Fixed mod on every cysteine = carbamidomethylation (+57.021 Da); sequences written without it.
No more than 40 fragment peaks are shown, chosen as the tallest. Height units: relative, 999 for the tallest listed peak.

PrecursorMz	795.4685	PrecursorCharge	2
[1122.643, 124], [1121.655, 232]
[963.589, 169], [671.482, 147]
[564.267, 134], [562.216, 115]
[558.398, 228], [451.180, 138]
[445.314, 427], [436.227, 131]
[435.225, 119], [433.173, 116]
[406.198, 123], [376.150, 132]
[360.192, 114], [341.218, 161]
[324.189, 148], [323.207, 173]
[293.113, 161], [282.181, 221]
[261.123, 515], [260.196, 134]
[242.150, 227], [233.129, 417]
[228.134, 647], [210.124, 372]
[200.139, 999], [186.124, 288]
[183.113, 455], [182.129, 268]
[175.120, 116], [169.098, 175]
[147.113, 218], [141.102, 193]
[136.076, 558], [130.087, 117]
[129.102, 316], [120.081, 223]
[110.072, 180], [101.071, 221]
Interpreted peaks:
mz,ion
445.314,y4+
558.398,y5+ +I
671.482,y6+ +I
963.589,y8+ +YE
1121.655,y10+ +SA
228.134,b2+ +QV
341.218,b3+ +I
186.124,y2-H2O+
210.124,b2-H2O+
323.207,b3-H2O+
324.189,b3-NH3+
101.071,a1+
200.139,a2+
242.150,int. IQ
293.113,int. YE
406.198,int. YEI
451.180,int. SAYE
136.076,immonium Y
Matches:
- QVIQSAYEIIKLKG (99%)
Modifications: none; Calculated monoisotopic mass: 1588.9188 Da; Precursor error: +2.3 ppm; Intensity explained: 54%; Species: Homo sapiens; Neutral mass: 1588.922 Da; Order not shown by the fragments: Q1-V2, S5-A6, Y7-E8, K11-G14

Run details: Sample: Homo sapiens. The sample: material: ejaculated spermatozoa. The fragmentation method was HCD.